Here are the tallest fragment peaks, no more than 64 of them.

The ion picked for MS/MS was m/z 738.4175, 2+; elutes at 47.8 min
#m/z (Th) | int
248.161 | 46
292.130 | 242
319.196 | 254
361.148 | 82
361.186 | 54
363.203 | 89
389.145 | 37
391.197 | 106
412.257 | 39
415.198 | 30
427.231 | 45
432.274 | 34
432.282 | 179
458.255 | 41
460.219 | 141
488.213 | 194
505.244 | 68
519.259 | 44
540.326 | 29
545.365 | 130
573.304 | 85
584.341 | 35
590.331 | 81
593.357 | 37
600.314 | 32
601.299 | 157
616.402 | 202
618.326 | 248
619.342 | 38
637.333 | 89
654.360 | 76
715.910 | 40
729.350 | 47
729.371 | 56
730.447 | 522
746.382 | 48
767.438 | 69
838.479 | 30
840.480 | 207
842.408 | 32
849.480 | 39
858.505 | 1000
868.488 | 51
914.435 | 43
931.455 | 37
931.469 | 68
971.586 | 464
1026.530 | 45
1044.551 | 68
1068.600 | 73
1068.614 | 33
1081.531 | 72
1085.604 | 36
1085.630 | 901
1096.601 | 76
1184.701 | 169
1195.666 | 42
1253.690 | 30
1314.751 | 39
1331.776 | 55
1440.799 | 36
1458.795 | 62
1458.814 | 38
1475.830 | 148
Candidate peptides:
- SGFVNLQNALIATK: 99%
PTMs: none
Calculated monoisotopic mass: 1474.8144 Da
Bonds covered: 11 of 13
Source protein: Uncharacterized protein (D1632_05015, A0A3M7LFK6)
Protein's organism: Chryseobacterium nematophagum
Observed mass: 1474.820 Da
Order not fixed by the main ion series: S1-G2, T13-K14
Annotation: 858.505 = y8 | 1085.630 = y10 | 730.447 = y7 | 971.586 = y9 | 319.196 = y3 | 618.326 = b6 | 292.130 = b3 | 616.402 = y6 | 488.213 = b5-NH3 | 432.282 = y4 | 1184.701 = y11 | 601.299 = b6-NH3 | 1475.830 = precursor | 545.365 = y5 | 391.197 = b4 | 363.203 = a4 | 590.331 = a6 | 1068.600 = y10-NH3 | 1044.551 = b10 | 505.244 = b5 | 931.469 = b9 | 1331.776 = y12 | 361.186 = internal-FVN | 746.382 = b7 | 729.350 = b7-NH3 | 248.161 = y2 | 427.231 = internal-LQNA | 1026.530 = b10-H2O | 914.435 = b9-NH3 | 412.257 = internal-NALI | 1314.751 = y12-NH3 | 584.341 = y11-NH3(2+) | 600.314 = b6-H2O | 842.408 = b8-H2O

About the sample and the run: Sample source (organism): Chryseobacterium nematophagum. Sample conditions: material: culture supernatant (secreted proteins); genotype: wild type; time: overnight culture; extract: TCA precipitation. Protease used: trypsin. Instrument of acquisition: timsTOF HT.